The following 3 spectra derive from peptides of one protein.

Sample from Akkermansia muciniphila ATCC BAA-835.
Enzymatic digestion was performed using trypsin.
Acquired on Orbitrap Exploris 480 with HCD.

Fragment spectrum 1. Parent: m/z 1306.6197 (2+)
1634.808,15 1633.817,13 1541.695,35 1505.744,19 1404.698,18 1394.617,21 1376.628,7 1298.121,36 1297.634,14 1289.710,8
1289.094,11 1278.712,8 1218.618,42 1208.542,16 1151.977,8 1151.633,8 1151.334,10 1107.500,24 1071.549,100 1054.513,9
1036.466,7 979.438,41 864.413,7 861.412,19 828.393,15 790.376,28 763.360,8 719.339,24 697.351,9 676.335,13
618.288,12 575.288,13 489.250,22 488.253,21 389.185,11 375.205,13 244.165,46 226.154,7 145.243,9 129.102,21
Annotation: 129.10 = y1-H2O, 226.15 = y2-H2O, 244.17 = y2, 375.21 = y3, 389.19 = b3, 488.25 = b4, 489.25 = y4, 575.29 = b5, 618.29 = y5, 676.34 = b6, 719.34 = y6, 763.36 = b7, 790.38 = y7, 861.41 = y8, 864.41 = b8, 979.44 = b9, 1036.47 = b10, 1071.55 = y10, 1107.50 = b11, 1208.54 = b12, 1218.62 = y11, 1394.62 = b13, 1404.70 = y12, 1505.74 = y13, 1541.70 = b14, 1633.82 = y15, 1634.81 = y15 isotope
First choice: KMEVSTSTDGATWFPLAATENMPK - 99%

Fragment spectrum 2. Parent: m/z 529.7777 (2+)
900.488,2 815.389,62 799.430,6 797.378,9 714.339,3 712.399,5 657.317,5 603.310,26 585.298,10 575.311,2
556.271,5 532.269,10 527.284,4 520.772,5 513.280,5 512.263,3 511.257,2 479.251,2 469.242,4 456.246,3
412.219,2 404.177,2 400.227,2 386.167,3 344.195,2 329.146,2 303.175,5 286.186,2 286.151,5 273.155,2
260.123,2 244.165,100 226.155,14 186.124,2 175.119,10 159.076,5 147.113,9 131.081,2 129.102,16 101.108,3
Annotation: 101.11 = imm K, 129.10 = y1-H2O, 131.08 = a2, 147.11 = y1, 159.08 = b2, 186.12 = GK internal, 226.16 = y2-H2O, 244.17 = y2, 260.12 = b3, 273.16 = SGK internal, 329.15 = b4-H2O, 344.20 = SGKA internal, 386.17 = b5-H2O, 404.18 = b5, 412.22 = KAPD internal, 456.25 = y4, 479.25 = y10++, 520.77 = precursor-H2O++, 527.28 = y5, 532.27 = b6, 575.31 = a7, 585.30 = b7-H2O, 603.31 = b7, 712.40 = y7, 797.38 = b9-H2O, 799.43 = y8, 815.39 = b9
First choice: TGTSGKAPDPK - 99%

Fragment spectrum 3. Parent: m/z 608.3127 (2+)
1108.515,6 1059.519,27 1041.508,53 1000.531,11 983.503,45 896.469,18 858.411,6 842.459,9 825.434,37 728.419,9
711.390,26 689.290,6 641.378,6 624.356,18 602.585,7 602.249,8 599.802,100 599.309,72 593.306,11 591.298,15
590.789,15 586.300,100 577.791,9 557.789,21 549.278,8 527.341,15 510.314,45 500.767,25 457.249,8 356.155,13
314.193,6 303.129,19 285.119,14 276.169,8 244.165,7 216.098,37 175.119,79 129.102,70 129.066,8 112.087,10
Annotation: 112.09 = imm R-NH3, 175.12 = y1, 216.10 = b2, 285.12 = b3-H2O, 303.13 = b3, 314.19 = y2-NH3, 356.16 = b4-H2O, 457.25 = y8++, 500.77 = y9++, 510.31 = y4-NH3, 527.34 = y4, 549.28 = y10-NH3++, 557.79 = y10++, 599.31 = precursor-H2O++, 599.80 = precursor-NH3++, 624.36 = y5-NH3, 641.38 = y5, 689.29 = b7, 711.39 = y6-NH3, 728.42 = y6, 825.43 = y7-NH3, 842.46 = y7, 896.47 = y8-NH3, 983.50 = y9-NH3, 1000.53 = y9, 1041.51 = b10
First choice: TNSANSNPVRR - 99%

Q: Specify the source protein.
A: Tetratricopeptide TPR_2 repeat protein (Amuc_0025, B2UL83).

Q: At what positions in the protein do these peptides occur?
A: TNSANSNPVRR (215-225), TGTSGKAPDPK (586-596), KMEVSTSTDGATWFPLAATENMPK (717-740).

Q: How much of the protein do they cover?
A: 46 of 777 residues; coverage 6%.